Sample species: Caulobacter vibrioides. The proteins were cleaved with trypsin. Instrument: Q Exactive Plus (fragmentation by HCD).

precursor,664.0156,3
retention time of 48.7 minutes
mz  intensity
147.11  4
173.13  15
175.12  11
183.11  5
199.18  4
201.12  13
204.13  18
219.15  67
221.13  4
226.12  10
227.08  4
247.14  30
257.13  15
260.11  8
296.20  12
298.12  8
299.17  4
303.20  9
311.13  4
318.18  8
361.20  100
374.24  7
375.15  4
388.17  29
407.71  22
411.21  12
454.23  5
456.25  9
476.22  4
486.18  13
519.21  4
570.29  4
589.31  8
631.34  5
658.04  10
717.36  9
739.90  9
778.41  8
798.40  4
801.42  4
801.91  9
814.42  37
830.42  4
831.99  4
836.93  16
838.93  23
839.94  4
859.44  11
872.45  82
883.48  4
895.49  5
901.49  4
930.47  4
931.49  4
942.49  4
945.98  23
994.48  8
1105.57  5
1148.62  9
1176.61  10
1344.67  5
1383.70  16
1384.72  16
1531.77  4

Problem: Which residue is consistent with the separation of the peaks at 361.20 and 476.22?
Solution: The observed gap, 115.02, agrees with the residue mass of aspartate (D), 115.03.

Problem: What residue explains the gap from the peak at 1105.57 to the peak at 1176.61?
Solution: Between the peaks lies a gap of 71.04, matching alanine (A), for which the residue mass is 71.04.

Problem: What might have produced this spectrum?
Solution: VFAATRPSAFGAPQLDWR
How sure: almost certain

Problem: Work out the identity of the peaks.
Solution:
- y1, 175.12
- a2, 219.15
- internal PQ, 226.12
- b2, 247.14
- b3, 318.18
- y2, 361.20
- y6^2+, 407.71
- internal PQLD, 454.23
- y3, 476.22
- y4, 589.31
- y5, 717.36
- y6, 814.42
- y15^2+, 836.93
- y16^2+, 872.45
- b9-18, 883.48
- b9, 901.49
- y8, 942.49
- y17^2+, 945.98
- b11, 1105.57
- a12, 1148.62
- b12, 1176.61
- y12, 1344.67

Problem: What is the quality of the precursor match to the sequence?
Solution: Theoretical m/z 664.0146; mass error +1.5 ppm.

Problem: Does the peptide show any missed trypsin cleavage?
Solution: Missed sites: 0.

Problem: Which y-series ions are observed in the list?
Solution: y1, y2, y3, y4, y5, y6, y8, y12, y15, y16 and y17.